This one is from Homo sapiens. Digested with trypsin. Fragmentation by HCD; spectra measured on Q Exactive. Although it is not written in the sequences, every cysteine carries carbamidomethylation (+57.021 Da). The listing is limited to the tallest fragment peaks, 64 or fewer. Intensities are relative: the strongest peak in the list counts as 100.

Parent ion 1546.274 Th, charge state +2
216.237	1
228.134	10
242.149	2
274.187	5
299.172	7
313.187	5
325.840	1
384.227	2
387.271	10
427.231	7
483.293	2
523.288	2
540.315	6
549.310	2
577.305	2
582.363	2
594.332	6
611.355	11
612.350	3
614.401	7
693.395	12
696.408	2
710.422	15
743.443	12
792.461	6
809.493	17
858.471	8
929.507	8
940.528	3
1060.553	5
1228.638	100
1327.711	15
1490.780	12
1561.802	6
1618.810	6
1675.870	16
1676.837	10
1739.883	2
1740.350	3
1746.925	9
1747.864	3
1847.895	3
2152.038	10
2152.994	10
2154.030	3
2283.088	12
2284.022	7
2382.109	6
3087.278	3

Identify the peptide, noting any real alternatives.
NIAQIAVVMGSCTAGGAYVPAMADENIIVR (confidence 0.99)

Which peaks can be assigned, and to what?
y2 at 274.187 | y3 at 387.271 | y5 at 614.401 | y6 at 743.443 | y7 at 858.471 | y8 at 929.507 | y9 at 1060.553 | y11 at 1228.638 | y12 at 1327.711 | y13 at 1490.780 | y14 at 1561.802 | y15 at 1618.810 | y16 at 1675.870 | y18 at 1847.895 | y21 at 2152.038 | y22 at 2283.088 | y23 at 2382.109 | b2 at 228.134 | b3 at 299.172 | b4 at 427.231 | b5 at 540.315 | b6 at 611.355 | b7 at 710.422 | b8 at 809.493 | b9 at 940.528 | b5-NH3 at 523.288 | b6-NH3 at 594.332 | b7-NH3 at 693.395 | b8-NH3 at 792.461 | QI internal at 242.149 | IAQ internal at 313.187 | AQIA internal at 384.227

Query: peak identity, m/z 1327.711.
The signal at m/z 1327.711 is annotated y12: the last 12 residues (VPAMADENIIVR), charge 1+.

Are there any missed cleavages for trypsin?
No site was missed.

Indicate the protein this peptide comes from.
Methylcrotonoyl-CoA carboxylase beta chain, mitochondrial (MCCC2, Q9HCC0), residues 205 to 234.

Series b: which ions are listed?
b2, b3, b4, b5, b6, b7, b8 and b9.